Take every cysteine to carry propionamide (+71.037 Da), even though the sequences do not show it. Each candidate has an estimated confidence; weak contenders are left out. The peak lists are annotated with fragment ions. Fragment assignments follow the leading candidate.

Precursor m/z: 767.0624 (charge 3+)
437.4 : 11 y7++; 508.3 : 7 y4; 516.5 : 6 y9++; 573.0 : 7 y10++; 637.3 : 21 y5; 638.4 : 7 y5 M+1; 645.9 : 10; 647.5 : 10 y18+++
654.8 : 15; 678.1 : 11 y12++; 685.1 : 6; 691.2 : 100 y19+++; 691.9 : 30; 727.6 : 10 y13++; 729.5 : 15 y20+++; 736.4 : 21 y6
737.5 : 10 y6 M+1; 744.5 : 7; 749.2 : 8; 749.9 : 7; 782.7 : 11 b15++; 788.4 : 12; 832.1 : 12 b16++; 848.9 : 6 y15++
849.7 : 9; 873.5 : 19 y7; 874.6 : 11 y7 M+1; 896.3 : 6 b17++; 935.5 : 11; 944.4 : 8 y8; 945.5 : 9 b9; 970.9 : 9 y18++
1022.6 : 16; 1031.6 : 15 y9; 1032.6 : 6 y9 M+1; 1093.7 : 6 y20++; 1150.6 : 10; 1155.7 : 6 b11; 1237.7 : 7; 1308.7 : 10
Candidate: IDMGGEKDVPLISAHVESVFR - 99%
PTMs: none; Molecular formula: C101H163N27O32S; Calculated mass: 2298.1678 Da; Explained intensity: 69%; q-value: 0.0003; Measured neutral mass: 2298.165 Da

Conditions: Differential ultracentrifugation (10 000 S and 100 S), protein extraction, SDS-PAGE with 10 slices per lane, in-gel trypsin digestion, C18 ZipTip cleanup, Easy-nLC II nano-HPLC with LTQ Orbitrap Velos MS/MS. The sample: run type: fraction series; organism: Methanosaeta and Candidatus Velamenicoccus archaeovorus (enrichment culture); material: cells; medium: methanogenic medium with limonene as carbon source; fraction: gel slice 02. The proteins underwent trypsin digestion. Which instrument and fragmentation? LTQ Orbitrap Velos and CID. The fragment scans are low resolution (about ±0.5 m/z).